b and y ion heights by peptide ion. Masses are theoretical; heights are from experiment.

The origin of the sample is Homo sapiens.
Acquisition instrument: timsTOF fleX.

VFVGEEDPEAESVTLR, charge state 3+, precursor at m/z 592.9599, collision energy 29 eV
BEGIN PEAKS
247.144 | 319 = b2
288.203 | 434 = y2
389.251 | 580 = y3
403.234 | 528 = b4
488.319 | 481 = y4
501.267 | 377 = y9++
532.277 | 534 = b5
558.780 | 413 = y10++
575.351 | 711 = y5
661.319 | 633 = b6
704.394 | 392 = y6
716.334 | 502 = y13++
765.868 | 513 = y14++
775.431 | 330 = y7
776.346 | 999 = b7
873.399 | 261 = b8
904.473 | 68 = y8
1001.526 | 492 = y9
1002.441 | 209 = b9
1073.479 | 157 = b10
1116.553 | 340 = y10
1431.660 | 63 = y13
END PEAKS

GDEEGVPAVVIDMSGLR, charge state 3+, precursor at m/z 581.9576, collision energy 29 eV
BEGIN PEAKS
345.224 | 481 = y3
432.257 | 659 = y4
495.276 | 555 = y9++
563.297 | 555 = y5
587.231 | 422 = b6
678.324 | 474 = y6
755.321 | 89 = b8
791.408 | 999 = y7
854.389 | 533 = b9
890.476 | 451 = y8
953.457 | 511 = b10
1157.635 | 237 = y11
END PEAKS

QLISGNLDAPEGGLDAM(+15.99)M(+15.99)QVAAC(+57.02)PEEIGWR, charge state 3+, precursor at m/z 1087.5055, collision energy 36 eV
BEGIN PEAKS
418.220 | 693 = y3
442.266 | 840 = b4
523.740 | 681 = y8++
531.304 | 943 = y4
594.777 | 954 = y10++
726.414 | 920 = b7
781.858 | 829 = y13++
841.441 | 511 = b8
886.442 | 488 = y7
912.479 | 658 = b9
1046.472 | 397 = y8
1117.510 | 976 = y9
1138.574 | 443 = b11
1175.019 | 999 = y21++
1188.547 | 272 = y10
1252.617 | 397 = b13
1268.051 | 352 = y23++
1410.125 | 817 = y26++
END PEAKS

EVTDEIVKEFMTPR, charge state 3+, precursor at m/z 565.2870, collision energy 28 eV
BEGIN PEAKS
373.219 | 801 = y3
504.260 | 827 = y4
504.271 | 551 = y8++
595.801 | 827 = b10++
625.334 | 999 = y10++
682.848 | 603 = y11++
733.371 | 749 = y12++
780.371 | 258 = y6
1249.661 | 362 = y10
END PEAKS

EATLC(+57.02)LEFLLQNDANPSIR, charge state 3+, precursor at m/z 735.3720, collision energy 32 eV
BEGIN PEAKS
236.648 | 625 = y4++
375.235 | 419 = y3
415.219 | 366 = b4
472.288 | 518 = y4
507.752 | 534 = y9++
564.294 | 694 = y10++
575.249 | 175 = b5
586.331 | 587 = y5
657.368 | 831 = y6
688.333 | 442 = b6
694.370 | 748 = y12++
758.891 | 999 = y13++
772.395 | 648 = y7
817.376 | 503 = b7
886.438 | 854 = y8
895.449 | 633 = y15++
964.444 | 946 = b8
1014.496 | 801 = y9
1077.529 | 374 = b9
1127.580 | 671 = y10
1190.613 | 412 = b10
1240.664 | 542 = y11
1318.671 | 290 = b11
1387.733 | 160 = y12
END PEAKS

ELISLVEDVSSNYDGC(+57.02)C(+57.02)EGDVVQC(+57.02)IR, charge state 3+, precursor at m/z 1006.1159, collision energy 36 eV
BEGIN PEAKS
243.134 | 86 = b2
288.203 | 181 = y2
338.184 | 165 = y5++
356.218 | 101 = b3
443.250 | 119 = b4
448.234 | 388 = y3
473.742 | 138 = y8++
538.264 | 102 = y9++
556.334 | 210 = b5
576.292 | 709 = y4
618.279 | 213 = y10++
655.403 | 395 = b6
675.361 | 999 = y5
698.294 | 490 = y11++
726.805 | 401 = y12++
774.429 | 292 = y6
784.319 | 191 = y13++
784.445 | 398 = b7
865.850 | 222 = y14++
889.456 | 112 = y7
899.472 | 243 = b8
922.872 | 356 = y15++
946.477 | 366 = y8
966.388 | 524 = y16++
998.540 | 767 = b9
1009.904 | 410 = y17++
1059.438 | 149 = y18++
1075.520 | 77 = y9
1085.573 | 223 = b10
1116.951 | 259 = y19++
1172.604 | 79 = b11
1181.473 | 222 = y20++
1231.007 | 195 = y21++
1235.551 | 133 = y10
1286.647 | 114 = b12
1287.549 | 185 = y22++
1331.065 | 89 = y23++
1387.607 | 74 = y24++
1395.581 | 116 = y11
1449.711 | 92 = b13
1452.603 | 106 = y12
1564.738 | 65 = b14
1567.630 | 22 = y13
END PEAKS

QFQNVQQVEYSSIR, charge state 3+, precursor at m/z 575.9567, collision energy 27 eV
BEGIN PEAKS
375.235 | 999 = y3
462.267 | 702 = y4
518.236 | 522 = b4
555.283 | 585 = y9++
617.304 | 747 = b5
625.330 | 837 = y5
745.363 | 99 = b6
754.373 | 432 = y6
853.441 | 513 = y7
873.421 | 702 = b7
981.500 | 360 = y8
1109.559 | 279 = y9
1208.627 | 243 = y10
END PEAKS

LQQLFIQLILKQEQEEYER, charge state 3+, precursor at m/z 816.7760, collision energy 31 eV
BEGIN PEAKS
242.150 | 453 = b2
370.208 | 496 = b3
467.225 | 661 = y3
483.293 | 834 = b4
596.267 | 417 = y4
619.786 | 618 = y9++
630.361 | 410 = b5
676.328 | 625 = y10++
725.310 | 481 = y5
743.445 | 668 = b6
789.412 | 589 = y12++
853.369 | 496 = y6
853.441 | 424 = y13++
909.983 | 733 = y14++
982.411 | 165 = y7
983.518 | 668 = y15++
984.588 | 244 = b8
991.552 | 395 = b16++
1040.060 | 625 = y16++
1073.083 | 999 = b17++
1097.672 | 115 = b9
1104.089 | 604 = y17++
1110.470 | 187 = y8
1210.756 | 223 = b10
1238.565 | 251 = y9
END PEAKS

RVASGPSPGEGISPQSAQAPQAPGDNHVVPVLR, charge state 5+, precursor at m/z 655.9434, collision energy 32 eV
BEGIN PEAKS
327.214 | 438 = b3
376.706 | 501 = b8++
387.271 | 552 = y3
414.246 | 282 = b4
469.738 | 388 = b10++
471.267 | 645 = b5
484.324 | 299 = y4
554.791 | 207 = b12++
583.393 | 489 = y5
598.307 | 371 = b13++
601.836 | 750 = y11++
637.354 | 282 = y12++
655.352 | 999 = b7
701.383 | 388 = y13++
749.910 | 666 = y14++
785.428 | 325 = y15++
809.426 | 350 = b9
819.520 | 181 = y7
933.563 | 303 = y8
938.469 | 169 = b10
995.490 | 287 = b11
1041.048 | 346 = y20++
1086.046 | 320 = b23++
1108.575 | 101 = b12
1195.607 | 118 = b13
1202.664 | 358 = y11
END PEAKS